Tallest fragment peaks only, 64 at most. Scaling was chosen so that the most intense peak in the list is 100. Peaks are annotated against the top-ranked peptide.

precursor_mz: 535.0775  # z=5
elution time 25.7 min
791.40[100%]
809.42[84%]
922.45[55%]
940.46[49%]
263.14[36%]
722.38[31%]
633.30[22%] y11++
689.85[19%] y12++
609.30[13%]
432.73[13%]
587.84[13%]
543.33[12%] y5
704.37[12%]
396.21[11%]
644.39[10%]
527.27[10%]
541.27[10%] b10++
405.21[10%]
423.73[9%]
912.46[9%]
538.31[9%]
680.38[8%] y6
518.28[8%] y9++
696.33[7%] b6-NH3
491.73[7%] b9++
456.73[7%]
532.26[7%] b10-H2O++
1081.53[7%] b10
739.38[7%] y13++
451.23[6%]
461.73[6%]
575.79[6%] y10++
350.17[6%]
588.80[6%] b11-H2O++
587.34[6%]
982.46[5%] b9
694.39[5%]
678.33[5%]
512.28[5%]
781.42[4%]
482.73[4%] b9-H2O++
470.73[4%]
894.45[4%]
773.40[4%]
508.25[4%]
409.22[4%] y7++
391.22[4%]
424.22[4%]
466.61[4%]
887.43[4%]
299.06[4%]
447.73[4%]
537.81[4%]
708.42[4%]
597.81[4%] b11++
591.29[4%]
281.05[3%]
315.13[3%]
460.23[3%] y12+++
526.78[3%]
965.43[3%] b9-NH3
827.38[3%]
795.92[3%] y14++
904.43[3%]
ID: QEIRGEPDGVLVIDDFAHHPTAVR (prob. 90%)
Modified residues: none; Chemical formula: C117H183N35O37; Calculated mass: 2670.3514 Da; Source protein: UDP-N-acetylmuramate:L-alanyl-gamma-D-glutamyl-meso-diaminopimelate ligase (mpl, Q1DB17); Position in protein: 323-346; Order not fixed by the main ion series: Q1-G9, F16-A17, P20-R24

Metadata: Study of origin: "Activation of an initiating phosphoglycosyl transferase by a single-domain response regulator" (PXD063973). The material is from Myxococcus xanthus DK 1622. Recorded for this sample: strain: DK1622 background; material: cells. Digestion was done with trypsin. Recorded with HCD fragmentation (instrument: Orbitrap Exploris 480).